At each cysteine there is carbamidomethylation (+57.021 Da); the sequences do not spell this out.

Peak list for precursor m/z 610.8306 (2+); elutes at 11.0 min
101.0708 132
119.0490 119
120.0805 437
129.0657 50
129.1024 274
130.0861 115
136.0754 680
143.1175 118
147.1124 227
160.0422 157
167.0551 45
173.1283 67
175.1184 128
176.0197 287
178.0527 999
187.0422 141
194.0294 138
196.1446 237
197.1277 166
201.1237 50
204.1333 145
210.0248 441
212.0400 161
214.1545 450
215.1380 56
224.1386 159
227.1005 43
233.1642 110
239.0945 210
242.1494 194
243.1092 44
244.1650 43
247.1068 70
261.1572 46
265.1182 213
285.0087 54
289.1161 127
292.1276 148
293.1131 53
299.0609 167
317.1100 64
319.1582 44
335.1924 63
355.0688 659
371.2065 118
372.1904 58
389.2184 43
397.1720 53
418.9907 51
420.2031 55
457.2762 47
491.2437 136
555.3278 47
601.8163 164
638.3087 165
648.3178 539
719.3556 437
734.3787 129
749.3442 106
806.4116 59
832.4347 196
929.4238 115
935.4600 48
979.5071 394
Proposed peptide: QIFIAPSETSK (firm, 99%)
Mods: none
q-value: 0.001
Neutral mass: 1219.647 Da
Order not fixed by the main ion series: Q1-I2, P6-E8, T9-S10
Explained peaks: y6 648.3178, a2 214.1545, y7 719.3556, immonium F 120.0805, y9 979.5071, y1-H2O 129.1024, y1 147.1124, y8 832.4347, b2 242.1494, b2-H2O 224.1386, a1 101.0708, b3-H2O 371.2065, y1-NH3 130.0861, y3 335.1924, b3-NH3 372.1904, b5-H2O 555.3278, b3 389.2184

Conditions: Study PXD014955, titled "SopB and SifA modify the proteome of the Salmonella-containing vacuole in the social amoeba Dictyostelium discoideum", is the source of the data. Organisms in this study: Dictyostelium discoideum and Salmonella enterica subsp. enterica serovar Typhimurium str. 14028S. The study asks how the Salmonella Typhimurium effectors SopB and SifA remodel the Salmonella-containing vacuole in the amoeba Dictyostelium discoideum. Fractions enriched in the vacuoles were isolated from amoebae infected with wild-type, sopB or sifA bacteria and analysed by gel-fractionated shotgun proteomics. The enzyme used for digestion was trypsin. Fragmentation was carried out by HCD, with Q Exactive as the instrument.